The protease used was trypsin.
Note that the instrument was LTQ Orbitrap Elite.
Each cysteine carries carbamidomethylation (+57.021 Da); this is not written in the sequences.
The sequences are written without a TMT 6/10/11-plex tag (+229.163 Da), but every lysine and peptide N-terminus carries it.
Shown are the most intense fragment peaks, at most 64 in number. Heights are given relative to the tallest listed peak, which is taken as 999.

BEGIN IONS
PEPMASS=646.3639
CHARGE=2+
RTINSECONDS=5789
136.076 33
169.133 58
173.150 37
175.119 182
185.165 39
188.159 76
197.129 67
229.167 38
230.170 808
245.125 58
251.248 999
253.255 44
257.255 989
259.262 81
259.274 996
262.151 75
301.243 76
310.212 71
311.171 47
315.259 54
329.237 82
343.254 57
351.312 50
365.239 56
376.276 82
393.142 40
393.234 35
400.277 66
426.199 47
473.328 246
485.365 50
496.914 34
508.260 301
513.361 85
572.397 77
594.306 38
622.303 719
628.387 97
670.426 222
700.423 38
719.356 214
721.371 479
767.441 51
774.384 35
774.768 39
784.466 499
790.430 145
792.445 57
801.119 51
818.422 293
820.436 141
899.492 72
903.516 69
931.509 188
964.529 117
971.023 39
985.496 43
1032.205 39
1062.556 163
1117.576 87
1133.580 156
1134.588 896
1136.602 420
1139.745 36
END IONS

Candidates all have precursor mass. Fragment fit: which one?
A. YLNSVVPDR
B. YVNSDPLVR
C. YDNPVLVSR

Candidate C.

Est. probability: 0.99
Fragment annotation: 136.08 Imm-Y, 175.12 y1, 230.17 intact tag, 245.13 y2-NH3, 262.15 y2, 310.21 int(PVL), 311.17 int(NPV), 365.24 a1, 393.23 b1, 426.20 int(DNPV), 508.26 b2, 594.31 a3, 622.30 b3, 670.43 y6, 719.36 b4, 767.44 y7-NH3, 784.47 y7, 790.43 a5, 818.42 b5, 899.49 y8, 903.52 a6, 931.51 b6